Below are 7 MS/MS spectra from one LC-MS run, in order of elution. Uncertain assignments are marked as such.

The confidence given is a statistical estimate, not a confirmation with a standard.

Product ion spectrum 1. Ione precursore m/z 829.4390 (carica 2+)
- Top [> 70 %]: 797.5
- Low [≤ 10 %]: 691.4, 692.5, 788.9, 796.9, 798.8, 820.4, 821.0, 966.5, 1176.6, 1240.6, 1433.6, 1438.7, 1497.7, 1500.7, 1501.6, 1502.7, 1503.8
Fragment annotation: 966.5 (b6)
Proposed peptide: (tmtpro)-LNSM(ox)AEVGNFVR with an M+1 precursor - low
Measured neutral mass: 1656.863 Da (M+1 peak)

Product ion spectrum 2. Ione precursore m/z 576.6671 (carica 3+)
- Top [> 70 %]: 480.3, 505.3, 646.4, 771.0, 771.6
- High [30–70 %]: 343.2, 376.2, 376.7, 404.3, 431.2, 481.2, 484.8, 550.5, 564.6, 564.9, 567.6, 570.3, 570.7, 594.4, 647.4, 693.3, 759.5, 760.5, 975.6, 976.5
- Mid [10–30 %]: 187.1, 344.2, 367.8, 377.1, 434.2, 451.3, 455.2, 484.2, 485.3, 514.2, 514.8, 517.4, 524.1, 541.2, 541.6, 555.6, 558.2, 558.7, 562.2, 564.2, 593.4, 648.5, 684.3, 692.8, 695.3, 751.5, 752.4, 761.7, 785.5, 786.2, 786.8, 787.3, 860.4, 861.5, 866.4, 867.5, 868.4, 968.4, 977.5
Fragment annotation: 187.1 (y2 +PA); 343.2 (y3 +R); 480.3 (y4 +H); 593.4 (y5 +L); 751.5 (y7 +GT); 376.7 (y7^2+); 866.4 (y8 +D); 484.2 (y9^2+ +T); 404.3 (b1 +(tmtpro)-V); 517.4 (b2 +L); 646.4 (b3 +E); 759.5 (b4 +L); 860.4 (b5 +T); 975.6 (b6 +D); 567.6 (b8^2+ +GT); 570.3 (p-H2O^3+)
Proposed peptide: (tmtpro)-VLELTDGTLHRPA with an M+2 precursor - high
Cleavages seen: 10 of 12
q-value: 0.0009
Measured neutral mass: 1726.979 Da (M+2 peak)

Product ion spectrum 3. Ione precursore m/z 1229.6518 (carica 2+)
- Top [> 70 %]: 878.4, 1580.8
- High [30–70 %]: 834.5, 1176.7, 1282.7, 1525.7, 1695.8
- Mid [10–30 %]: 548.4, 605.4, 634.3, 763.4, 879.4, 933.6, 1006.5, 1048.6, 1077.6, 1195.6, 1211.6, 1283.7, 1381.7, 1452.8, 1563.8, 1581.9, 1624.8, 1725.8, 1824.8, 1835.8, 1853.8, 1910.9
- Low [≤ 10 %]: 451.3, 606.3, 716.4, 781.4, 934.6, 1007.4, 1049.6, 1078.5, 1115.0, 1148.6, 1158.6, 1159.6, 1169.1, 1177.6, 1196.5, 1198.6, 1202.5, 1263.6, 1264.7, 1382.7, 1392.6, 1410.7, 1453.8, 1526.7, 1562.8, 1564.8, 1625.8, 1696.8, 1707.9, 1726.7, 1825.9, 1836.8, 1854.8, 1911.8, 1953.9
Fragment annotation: 451.3 (y1 +K(tmtpro)); 548.4 (y2 +P); 605.4 (y3 +G); 834.5 (y5 +TQ); 933.6 (y6 +V); 1048.6 (y7 +D); 1195.6 (y8 +F); 1282.7 (y9 +S); 1381.7 (y10 +V); 1452.8 (y11 +A); 1580.8 (y12 +Q); 1695.8 (y13 +N(deam)); 1824.8 (y14 +E); 1953.9 (y15 +E); 634.3 (b3 +(tmtpro)-SLE); 763.4 (b4 +E); 878.4 (b5 +N(deam)); 1006.5 (b6 +Q); 1077.6 (b7 +A); 1176.7 (b8 +V); 1263.6 (b9 +S); 1410.7 (b10 +F); 1525.7 (b11 +D); 1624.8 (b12 +V); 1725.8 (b13 +T); 1853.8 (b14 +Q); 1910.9 (b15 +G); 716.4 (y4-NH3); 1562.8 (y12-H2O); 1563.8 (y12-NH3); 1158.6 (b8-H2O); 1392.6 (b10-H2O); 1707.9 (b13-H2O); 1835.8 (b14-H2O); 1148.6 (a8); 879.4 (b5 M+1); 934.6 (y6 M+1); 1007.4 (b6 M+1); 1078.5 (b7 M+1); 1177.6 (b8 M+1); 1196.5 (y8 M+1); 1283.7 (y9 M+1); 1453.8 (y11 M+1); 1526.7 (b11 M+1); 1564.8 (y12-NH3 M+1); 1581.9 (y12 M+1); 1625.8 (b12 M+1); 1696.8 (y13 M+1); 1726.7 (b13 M+1); 1854.8 (b14 M+1); 1911.8 (b15 M+1)
Proposed peptide: (tmtpro)-SLEEN(deam)QAVSFDVTQGPK(tmtpro) - fairly high
Cleavages seen: 15 of 16
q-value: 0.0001
Measured neutral mass: 2457.289 Da

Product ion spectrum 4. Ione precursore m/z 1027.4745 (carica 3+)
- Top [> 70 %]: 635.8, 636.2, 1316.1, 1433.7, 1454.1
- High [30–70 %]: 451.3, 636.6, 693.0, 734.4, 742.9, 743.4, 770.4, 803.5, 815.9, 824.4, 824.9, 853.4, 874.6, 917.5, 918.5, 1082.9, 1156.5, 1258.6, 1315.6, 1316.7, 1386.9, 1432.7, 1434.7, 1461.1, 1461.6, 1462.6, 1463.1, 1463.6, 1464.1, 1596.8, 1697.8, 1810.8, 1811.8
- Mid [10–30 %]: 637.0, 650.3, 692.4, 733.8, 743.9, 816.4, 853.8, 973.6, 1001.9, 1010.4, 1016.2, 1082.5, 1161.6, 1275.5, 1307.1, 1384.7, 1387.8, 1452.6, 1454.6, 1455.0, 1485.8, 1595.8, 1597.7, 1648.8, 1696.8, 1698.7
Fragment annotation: 451.3 (y3 +YLR); 770.4 (y6 +GFD); 917.5 (y7 +F); 1161.6 (y9 +N(deam)E); 1275.5 (y10 +N); 1433.7 (y12 +GT); 1596.8 (y13 +Y); 1697.8 (y14 +T); 1810.8 (y15 +I); 635.8 (b7^2+); 692.4 (b8^2+ +I); 742.9 (b9^2+ +T); 824.4 (b10^2+ +Y); 853.4 (b11^2+ +G); 1082.9 (b15^2+); 1156.5 (b16^2+ +F); 1315.6 (b19^2+ +GFD); 1454.1 (b21^2+ +YL); 1258.6 (b18^2+ or y10-NH3); 1434.7 (y12 M+1); 1597.7 (y13 M+1); 1698.7 (y14 M+1); 1811.8 (y15 M+1)
Proposed peptide: (tmtpro)-REQYNC(cam)DITYGTNN(deam)EFGFDYLR - medium or (tmtpro)-REQYNC(cam)DITYGTN(deam)NEFGFDYLR - very low or (tmtpro)-REQYN(deam)C(cam)DITYGTNNEFGFDYLR - very low
Measured neutral mass: 3079.402 Da

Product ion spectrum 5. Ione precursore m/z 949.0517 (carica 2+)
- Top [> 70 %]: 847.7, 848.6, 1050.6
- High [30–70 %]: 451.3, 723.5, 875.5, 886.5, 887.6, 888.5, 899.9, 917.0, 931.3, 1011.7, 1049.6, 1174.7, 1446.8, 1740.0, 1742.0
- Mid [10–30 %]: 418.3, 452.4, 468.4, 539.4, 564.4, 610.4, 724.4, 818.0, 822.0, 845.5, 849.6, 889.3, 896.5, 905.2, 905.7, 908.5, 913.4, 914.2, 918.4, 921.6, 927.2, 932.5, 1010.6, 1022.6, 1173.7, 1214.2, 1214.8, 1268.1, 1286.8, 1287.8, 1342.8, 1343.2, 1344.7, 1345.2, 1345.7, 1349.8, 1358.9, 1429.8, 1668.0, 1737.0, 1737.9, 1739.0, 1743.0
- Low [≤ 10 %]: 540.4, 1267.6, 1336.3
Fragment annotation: 451.3 (y1 +K(tmtpro)); 564.4 (y2 +I); 847.7 (y4 +PW); 1010.6 (y5 +Y); 1173.7 (y6 +Y); 1286.8 (y7 +L); 468.4 (b1 +(tmtpro)-Y); 539.4 (b2 +A); 610.4 (b3 +A); 723.5 (b4 +L); 886.5 (b5 +Y); 1049.6 (b6 +Y); 452.4 (y1 M+1); 724.4 (b4 M+1)
Proposed peptide: (tmtpro)-YAALYYPWIK(tmtpro) with an M+1 precursor - high
Cleavages seen: 8 of 9
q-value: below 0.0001
Measured neutral mass: 1896.089 Da (M+1 peak)

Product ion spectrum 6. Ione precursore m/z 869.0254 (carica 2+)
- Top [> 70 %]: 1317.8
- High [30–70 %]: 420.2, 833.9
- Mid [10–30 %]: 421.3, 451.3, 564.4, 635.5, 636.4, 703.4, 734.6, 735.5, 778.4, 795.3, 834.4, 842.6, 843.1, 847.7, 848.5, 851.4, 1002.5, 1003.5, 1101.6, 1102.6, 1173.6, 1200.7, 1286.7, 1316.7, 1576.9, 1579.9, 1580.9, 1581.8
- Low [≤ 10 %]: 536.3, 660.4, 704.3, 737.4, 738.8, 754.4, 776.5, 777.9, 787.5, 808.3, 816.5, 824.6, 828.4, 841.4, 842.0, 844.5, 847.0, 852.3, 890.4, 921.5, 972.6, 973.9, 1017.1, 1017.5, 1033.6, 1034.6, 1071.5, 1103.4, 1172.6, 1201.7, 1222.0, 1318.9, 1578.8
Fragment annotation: 451.3 (y1 +K(tmtpro)); 564.4 (y2 +L); 635.5 (y3 +A); 734.6 (y4 +V); 847.7 (y5 +L); 1033.6 (y6 +W); 1316.7 (y8 +PW); 420.2 (b1 +(tmtpro)-D); 703.4 (b3 +PW); 1002.5 (b5 +WL); 1101.6 (b6 +V); 1172.6 (b7 +A); 421.3 (b1 M+1); 636.4 (y3 M+1); 735.5 (y4 M+1)
Proposed peptide: (tmtpro)-DPWWLVALK(tmtpro) with an M+1 precursor - high
Cleavages seen: 7 of 8
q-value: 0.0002
Measured neutral mass: 1736.036 Da (M+1 peak)

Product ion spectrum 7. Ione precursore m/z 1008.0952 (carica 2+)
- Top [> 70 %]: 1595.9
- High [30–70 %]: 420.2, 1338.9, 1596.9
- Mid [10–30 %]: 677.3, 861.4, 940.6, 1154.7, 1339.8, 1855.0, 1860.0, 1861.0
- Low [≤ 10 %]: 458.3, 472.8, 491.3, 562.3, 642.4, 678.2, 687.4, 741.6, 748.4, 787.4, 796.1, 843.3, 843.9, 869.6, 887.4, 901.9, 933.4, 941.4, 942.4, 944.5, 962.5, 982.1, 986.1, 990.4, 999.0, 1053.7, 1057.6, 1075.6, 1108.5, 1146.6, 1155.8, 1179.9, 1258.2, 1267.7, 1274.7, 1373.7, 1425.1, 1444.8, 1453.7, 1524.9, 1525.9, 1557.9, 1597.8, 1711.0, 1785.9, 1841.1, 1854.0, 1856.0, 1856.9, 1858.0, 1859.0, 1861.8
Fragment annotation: 458.3 (y4); 642.4 (y6 +AL); 741.6 (y7 +V); 869.6 (y8 +Q); 940.6 (y9 +A); 1053.7 (y10 +I); 1154.7 (y11 +T); 1267.7 (y12 +L); 1338.9 (y13 +A); 1524.9 (y15 +AD); 1595.9 (y16 +A); 420.2 (b1 +(tmtpro)-N(deam)); 491.3 (b2 +A); 562.3 (b3 +A); 677.3 (b4 +D); 748.4 (b5 +A); 861.4 (b6 +L); 962.5 (b7 +T); 1075.6 (b8 +I); 1146.6 (b9 +A); 1274.7 (b10 +Q); 1373.7 (b11 +V); 1444.8 (b12 +A); 1557.9 (b13 +L); 1841.1 (b16 +GLL); 843.3 (b6-H2O); 944.5 (b7-H2O); 1057.6 (b8-H2O); 1711.0 (b15-NH3); 678.2 (b4 M+1); 941.4 (y9 M+1); 1155.8 (y11 M+1); 1339.8 (y13 M+1); 1525.9 (y15 M+1); 1596.9 (y16 M+1)
Proposed peptide: (tmtpro)-N(deam)AADALTIAQVALGLLR - high
Cleavages seen: 14 of 16
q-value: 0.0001
Measured neutral mass: 2014.176 Da

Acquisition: The specimen is from Streptomyces formicae. The sample: material: whole-cell biomass; medium: SFM agar; time: 5 days growth. The proteins had been digested by trypsin. MS instrument: Orbitrap Eclipse | fragmentation: CID. Fragment m/z values are accurate only to about 0.5.